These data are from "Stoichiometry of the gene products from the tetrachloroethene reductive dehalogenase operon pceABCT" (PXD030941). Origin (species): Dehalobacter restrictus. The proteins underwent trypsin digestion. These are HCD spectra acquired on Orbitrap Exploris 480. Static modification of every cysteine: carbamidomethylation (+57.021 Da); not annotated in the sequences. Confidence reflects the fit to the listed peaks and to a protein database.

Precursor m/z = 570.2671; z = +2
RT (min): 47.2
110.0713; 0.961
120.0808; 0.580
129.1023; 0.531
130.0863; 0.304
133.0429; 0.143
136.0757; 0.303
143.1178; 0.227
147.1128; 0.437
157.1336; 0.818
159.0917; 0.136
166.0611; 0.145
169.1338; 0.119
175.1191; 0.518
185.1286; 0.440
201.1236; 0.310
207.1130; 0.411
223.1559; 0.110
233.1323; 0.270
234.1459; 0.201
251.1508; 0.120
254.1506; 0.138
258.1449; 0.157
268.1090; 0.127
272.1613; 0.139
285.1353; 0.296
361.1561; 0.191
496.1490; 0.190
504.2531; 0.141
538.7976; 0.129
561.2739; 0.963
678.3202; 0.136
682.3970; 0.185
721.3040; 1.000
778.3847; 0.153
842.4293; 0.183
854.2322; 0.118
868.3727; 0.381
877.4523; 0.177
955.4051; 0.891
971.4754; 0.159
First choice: ALSFCGANSGR
Assignment confidence: confident, 99%
Mods: only the fixed ones
Chemical formula: C46H74N16O16S
Calculated monoisotopic mass: 1138.5189 Da
Mass error: +0.6 ppm
Share of listed intensity explained: 51%
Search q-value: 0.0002
Protein match: Flavin reductase family protein (GQ588_08880, A0A857DIH5)
Taxon: Dehalobacter restrictus
Measured neutral mass: 1138.520 Da
Peaks accounted for:
m/z 175.12: y1 +R
m/z 504.25: y5
m/z 561.27: y6 +G
m/z 721.30: y7 +C
m/z 361.16: y7 2+
m/z 868.37: y8 +F
m/z 955.41: y9 +S
m/z 185.13: b2 +AL
m/z 272.16: b3 +S
m/z 254.15: b3-H2O
m/z 157.13: a2
m/z 201.12: LS internal
m/z 120.08: imm(F)
m/z 133.04: imm(C(cam))